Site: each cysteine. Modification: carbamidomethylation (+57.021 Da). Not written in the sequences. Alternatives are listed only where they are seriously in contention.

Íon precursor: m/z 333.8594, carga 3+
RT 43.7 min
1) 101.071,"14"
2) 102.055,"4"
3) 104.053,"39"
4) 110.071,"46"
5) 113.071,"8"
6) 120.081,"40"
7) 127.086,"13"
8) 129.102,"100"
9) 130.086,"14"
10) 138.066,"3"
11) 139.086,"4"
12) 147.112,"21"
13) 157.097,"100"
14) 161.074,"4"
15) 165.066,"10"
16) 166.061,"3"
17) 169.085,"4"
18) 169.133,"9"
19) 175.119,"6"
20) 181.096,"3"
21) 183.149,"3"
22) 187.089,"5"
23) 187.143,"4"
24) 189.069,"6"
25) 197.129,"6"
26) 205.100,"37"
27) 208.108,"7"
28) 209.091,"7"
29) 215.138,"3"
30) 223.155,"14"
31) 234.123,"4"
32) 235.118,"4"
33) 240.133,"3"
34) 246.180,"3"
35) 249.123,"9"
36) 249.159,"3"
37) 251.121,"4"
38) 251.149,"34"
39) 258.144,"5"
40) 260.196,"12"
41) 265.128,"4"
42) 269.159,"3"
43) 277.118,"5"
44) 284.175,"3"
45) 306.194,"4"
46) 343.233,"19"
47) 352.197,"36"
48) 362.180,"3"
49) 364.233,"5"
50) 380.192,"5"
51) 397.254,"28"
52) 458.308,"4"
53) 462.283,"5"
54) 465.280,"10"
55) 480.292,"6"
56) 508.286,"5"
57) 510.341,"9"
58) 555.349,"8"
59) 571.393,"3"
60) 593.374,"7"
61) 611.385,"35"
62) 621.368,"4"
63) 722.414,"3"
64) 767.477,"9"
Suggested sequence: TMGVTLHLK (prob. 99%)
Mods: none
Calculated monoisotopic mass: 998.5583 Da
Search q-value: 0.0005
Precursor neutral mass: 998.556 Da
Residues the ladder does not order: T1-M2, G3-V4
Peak annotations:
1) 101.071,"14" "?"
2) 102.055,"4" "?"
3) 104.053,"39" "M immonium"
4) 110.071,"46" "H immonium"
5) 113.071,"8" "?"
6) 120.081,"40" "?"
7) 127.086,"13" "?"
8) 129.102,"100" "y1-H2O"
9) 130.086,"14" "y1-NH3"
10) 138.066,"3" "?"
11) 139.086,"4" "?"
12) 147.112,"21" "y1"
13) 157.097,"100" "?"
14) 161.074,"4" "?"
15) 165.066,"10" "?"
16) 166.061,"3" "?"
17) 169.085,"4" "?"
18) 169.133,"9" "?"
19) 175.119,"6" "?"
20) 181.096,"3" "?"
21) 183.149,"3" "?"
22) 187.089,"5" "?"
23) 187.143,"4" "?"
24) 189.069,"6" "?"
25) 197.129,"6" "?"
26) 205.100,"37" "a2"
27) 208.108,"7" "?"
28) 209.091,"7" "?"
29) 215.138,"3" "?"
30) 223.155,"14" "?"
31) 234.123,"4" "?"
32) 235.118,"4" "?"
33) 240.133,"3" "int GVT-H2O"
34) 246.180,"3" "?"
35) 249.123,"9" "?"
36) 249.159,"3" "?"
37) 251.121,"4" "?"
38) 251.149,"34" "?"
39) 258.144,"5" "int GVT"
40) 260.196,"12" "y2"
41) 265.128,"4" "?"
42) 269.159,"3" "?"
43) 277.118,"5" "?"
44) 284.175,"3" "?"
45) 306.194,"4" "y5++"
46) 343.233,"19" "?"
47) 352.197,"36" "int TLH"
48) 362.180,"3" "?"
49) 364.233,"5" "int LHL"
50) 380.192,"5" "?"
51) 397.254,"28" "y3"
52) 458.308,"4" "?"
53) 462.283,"5" "?"
54) 465.280,"10" "int TLHL"
55) 480.292,"6" "?"
56) 508.286,"5" "?"
57) 510.341,"9" "y4"
58) 555.349,"8" "?"
59) 571.393,"3" "?"
60) 593.374,"7" "y5-H2O"
61) 611.385,"35" "y5"
62) 621.368,"4" "?"
63) 722.414,"3" "?"
64) 767.477,"9" "y7"

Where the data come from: The protease here was trypsin. Recorded with HCD fragmentation (instrument: Q Exactive HF).